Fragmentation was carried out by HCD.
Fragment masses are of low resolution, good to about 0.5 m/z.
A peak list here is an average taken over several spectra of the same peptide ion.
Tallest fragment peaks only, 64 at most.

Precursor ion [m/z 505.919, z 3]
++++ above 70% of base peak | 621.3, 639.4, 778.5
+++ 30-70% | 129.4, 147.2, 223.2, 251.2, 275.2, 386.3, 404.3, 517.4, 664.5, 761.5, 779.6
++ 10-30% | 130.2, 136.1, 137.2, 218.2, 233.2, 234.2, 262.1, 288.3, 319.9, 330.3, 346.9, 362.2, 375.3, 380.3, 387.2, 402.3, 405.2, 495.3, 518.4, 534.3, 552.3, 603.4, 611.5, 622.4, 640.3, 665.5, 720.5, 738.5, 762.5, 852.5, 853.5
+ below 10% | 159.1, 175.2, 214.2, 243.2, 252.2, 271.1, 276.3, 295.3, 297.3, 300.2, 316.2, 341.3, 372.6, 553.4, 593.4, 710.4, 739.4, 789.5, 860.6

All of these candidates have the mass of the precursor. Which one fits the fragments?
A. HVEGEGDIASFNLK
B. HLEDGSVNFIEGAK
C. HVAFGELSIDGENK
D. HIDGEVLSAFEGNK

Which one? B, HLEDGSVNFIEGAK.

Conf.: 99%
Labelled peaks: 147.2 = y1, 218.2 = y2, 223.2 = a2, 233.2 = b2-H2O, 251.2 = b2, 275.2 = y3, 362.2 = b3-H2O, 380.3 = b3, 386.3 = y4-H2O, 404.3 = y4, 405.2 = y4 isotope, 495.3 = b4, 517.4 = y5, 518.4 = y5 isotope, 534.3 = b5-H2O, 552.3 = b5, 553.4 = b5 isotope, 621.3 = b11^2+ or b6-H2O, 639.4 = b6, 640.3 = b6 isotope, 664.5 = y6, 665.5 = y6 isotope, 738.5 = b7, 739.4 = b7 isotope, 778.5 = y7, 779.6 = y7 isotope, 852.5 = b8, 853.5 = b8 isotope, 860.6 = y8-NH3